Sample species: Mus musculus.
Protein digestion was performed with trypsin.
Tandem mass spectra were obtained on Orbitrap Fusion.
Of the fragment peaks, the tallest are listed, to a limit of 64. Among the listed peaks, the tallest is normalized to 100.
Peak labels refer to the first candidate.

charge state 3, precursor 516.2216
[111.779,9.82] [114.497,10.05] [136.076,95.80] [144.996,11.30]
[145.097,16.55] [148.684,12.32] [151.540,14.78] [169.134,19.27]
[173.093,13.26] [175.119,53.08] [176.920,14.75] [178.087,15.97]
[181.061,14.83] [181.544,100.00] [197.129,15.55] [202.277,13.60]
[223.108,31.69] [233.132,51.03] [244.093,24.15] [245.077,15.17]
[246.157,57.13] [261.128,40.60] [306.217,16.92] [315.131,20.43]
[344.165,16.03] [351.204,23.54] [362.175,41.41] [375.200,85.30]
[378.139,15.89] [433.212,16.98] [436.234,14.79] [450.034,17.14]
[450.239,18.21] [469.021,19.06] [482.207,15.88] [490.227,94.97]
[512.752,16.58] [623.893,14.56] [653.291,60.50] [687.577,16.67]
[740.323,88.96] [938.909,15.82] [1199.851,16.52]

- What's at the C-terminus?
  Arginine, symbol R.

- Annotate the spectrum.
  [(175.119, "y1 +R"), (246.157, "y2 +A"), (375.200, "y3 +E"), (490.227, "y4 +D"), (653.291, "y5 +Y"), (740.323, "y6 +S"), (261.128, "b2 +M(+15.99)L"), (362.175, "b3 +T"), (433.212, "b4 +A"), (197.129, "b2-CH4SO"), (344.165, "b3-H2O"), (233.132, "a2"), (145.097, "internal TA-CO"), (173.093, "internal TA"), (244.093, "internal QD"), (245.077, "internal DE"), (315.131, "internal AQD"), (136.076, "immonium Y")]

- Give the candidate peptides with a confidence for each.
  M(+15.99)LTAQDMSYDEAR
Match probability: 0.99

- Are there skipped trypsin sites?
  None.

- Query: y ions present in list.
  y1, y2, y3, y4, y5 and y6.

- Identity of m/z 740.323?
  m/z 740.323 is labelled y6, which refers to the last 6 residues (SYDEAR), charge 1+.